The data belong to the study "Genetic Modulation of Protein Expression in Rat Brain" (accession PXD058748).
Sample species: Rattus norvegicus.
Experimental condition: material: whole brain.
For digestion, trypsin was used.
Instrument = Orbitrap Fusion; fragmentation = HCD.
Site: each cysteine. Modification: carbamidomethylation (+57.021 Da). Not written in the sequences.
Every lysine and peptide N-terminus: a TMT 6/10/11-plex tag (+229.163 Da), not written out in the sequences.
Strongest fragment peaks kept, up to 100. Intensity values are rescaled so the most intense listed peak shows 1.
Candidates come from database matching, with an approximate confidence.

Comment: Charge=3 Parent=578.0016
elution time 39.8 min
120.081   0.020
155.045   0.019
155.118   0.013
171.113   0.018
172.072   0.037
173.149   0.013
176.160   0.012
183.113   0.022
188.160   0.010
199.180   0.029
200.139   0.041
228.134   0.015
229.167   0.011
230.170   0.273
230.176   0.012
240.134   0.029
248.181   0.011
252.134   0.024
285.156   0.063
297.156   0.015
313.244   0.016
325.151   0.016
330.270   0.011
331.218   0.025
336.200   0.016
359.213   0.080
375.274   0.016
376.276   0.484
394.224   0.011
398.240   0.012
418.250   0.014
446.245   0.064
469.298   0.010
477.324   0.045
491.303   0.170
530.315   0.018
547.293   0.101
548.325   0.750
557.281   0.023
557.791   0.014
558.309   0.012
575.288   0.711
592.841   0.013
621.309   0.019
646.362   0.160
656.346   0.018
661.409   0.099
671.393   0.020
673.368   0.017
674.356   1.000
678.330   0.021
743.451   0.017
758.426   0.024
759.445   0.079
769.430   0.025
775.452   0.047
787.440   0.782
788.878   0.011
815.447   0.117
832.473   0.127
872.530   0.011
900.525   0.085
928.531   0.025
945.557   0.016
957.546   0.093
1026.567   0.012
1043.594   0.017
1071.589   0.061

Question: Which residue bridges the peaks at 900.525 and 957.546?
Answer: Observed difference: 57.021. Matching residue: glycine (G). Residue mass: 57.021.

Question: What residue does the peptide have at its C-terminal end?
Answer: Lysine [K].

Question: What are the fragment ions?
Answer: 376.276: y(1) | 491.303: y(2) | 548.325: y(3) | 661.409: y(4) | 775.452: y(5) | 832.473: y(6) | 945.557: y(7) | 359.213: b(1) | 446.245: b(2) | 575.288: b(3) | 674.356: b(4) | 787.440: b(5) | 900.525: b(6) | 957.546: b(7) | 1071.589: b(8) | 530.315: y(3)-H2O | 758.426: y(5)-NH3 | 815.447: y(6)-NH3 | 928.531: y(7)-NH3 | 557.281: b(3)-H2O | 656.346: b(4)-H2O | 769.430: b(5)-H2O | 331.218: a(1) | 418.250: a(2) | 547.293: a(3) | 646.362: a(4) | 759.445: a(5) | 872.530: a(6) | 1043.594: a(8) | 171.113: int IG | 172.072: int GN | 200.139: int NL-CO | 228.134: int NL | 285.156: int IGN | 398.240: int LIGN | 230.170: whole tag

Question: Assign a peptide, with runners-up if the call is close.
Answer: ESEVLIGNLGDK
Chance of being right: 99%

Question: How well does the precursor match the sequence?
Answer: +0.6 ppm, based on a calculated m/z of 578.0013.

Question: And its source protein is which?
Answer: Exocyst complex component 4 (Exoc4, Q62824), residues 683 to 694.

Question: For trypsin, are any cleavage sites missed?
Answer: No missed sites.

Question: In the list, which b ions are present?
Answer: b1, b2, b3, b4, b5, b6, b7 and b8.